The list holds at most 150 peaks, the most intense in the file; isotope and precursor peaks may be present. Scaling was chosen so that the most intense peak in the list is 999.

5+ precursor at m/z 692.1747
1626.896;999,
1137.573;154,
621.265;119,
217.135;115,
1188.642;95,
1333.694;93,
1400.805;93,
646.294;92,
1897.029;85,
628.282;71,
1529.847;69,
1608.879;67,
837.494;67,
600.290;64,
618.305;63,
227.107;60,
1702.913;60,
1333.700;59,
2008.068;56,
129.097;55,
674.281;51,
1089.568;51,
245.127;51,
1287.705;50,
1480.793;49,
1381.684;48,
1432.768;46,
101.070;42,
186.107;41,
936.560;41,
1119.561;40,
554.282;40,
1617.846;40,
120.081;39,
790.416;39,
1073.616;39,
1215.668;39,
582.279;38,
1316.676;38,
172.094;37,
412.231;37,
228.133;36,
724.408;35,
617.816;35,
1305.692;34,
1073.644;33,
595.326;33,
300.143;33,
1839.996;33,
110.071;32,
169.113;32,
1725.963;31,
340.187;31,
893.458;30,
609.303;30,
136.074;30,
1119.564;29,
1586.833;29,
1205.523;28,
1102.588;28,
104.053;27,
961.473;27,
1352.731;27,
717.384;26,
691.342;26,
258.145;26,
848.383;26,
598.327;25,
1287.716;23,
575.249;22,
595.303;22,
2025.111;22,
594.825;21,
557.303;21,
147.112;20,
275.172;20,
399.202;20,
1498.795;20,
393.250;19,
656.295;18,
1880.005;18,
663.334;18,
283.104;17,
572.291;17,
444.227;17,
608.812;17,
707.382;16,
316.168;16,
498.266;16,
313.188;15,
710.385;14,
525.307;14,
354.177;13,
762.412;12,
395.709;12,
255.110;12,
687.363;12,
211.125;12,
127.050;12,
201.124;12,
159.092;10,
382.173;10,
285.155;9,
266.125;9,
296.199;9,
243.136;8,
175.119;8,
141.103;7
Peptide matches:
* MLAQLIEHNSPVVQGNVPEIVDHVIQALHQK (99%)
Modified residues: none
Formula: C153H250N44O45S
Theoretical neutral mass: 3455.8347 Da
Bond coverage: 24 of 30
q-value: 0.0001
Neutral mass: 3455.837 Da
Peaks accounted for:
m/z 101.070: imm(Q)
m/z 104.053: imm(M)
m/z 110.071: imm(H)
m/z 147.112: y1
m/z 217.135: a2
m/z 228.133: int. VQ
m/z 243.136: int. IE
m/z 245.127: b2
m/z 258.145: y2-NH3
m/z 266.125: int. HQ
m/z 275.172: y2
m/z 285.155: int. VQG
m/z 296.199: int. PVV
m/z 313.188: int. LAQ
m/z 316.168: b3
m/z 340.187: int. PEI
m/z 399.202: int. VQGN
m/z 412.231: y3
m/z 444.227: b4
m/z 525.307: y4
m/z 554.282: int. PEIVD
m/z 557.303: b5
m/z 594.825: y10 2+
m/z 608.812: b11-H2O 2+
m/z 609.303: b11-NH3 2+
m/z 617.816: b11 2+
m/z 691.342: int. PEIVDH
m/z 707.382: y6-NH3
m/z 724.408: y6
m/z 837.494: y7
m/z 936.560: y8
m/z 1073.616: y9
m/z 1119.561: b10-H2O
m/z 1137.573: b10
m/z 1188.642: y10
m/z 1287.716: y11
m/z 1305.692: a12
m/z 1316.676: b12-NH3
m/z 1333.694: b12
m/z 1400.805: y12
m/z 1432.768: b13
m/z 1498.795: y27-NH3 2+
m/z 1529.847: y13
m/z 1608.879: y14-H2O
m/z 1617.846: b15
m/z 1626.896: y14
m/z 1725.963: y15
m/z 1839.996: y16
m/z 1880.005: y17-NH3
m/z 1897.029: y17
m/z 2008.068: y18-NH3
m/z 2025.111: y18

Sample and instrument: Proteins were digested with trypsin.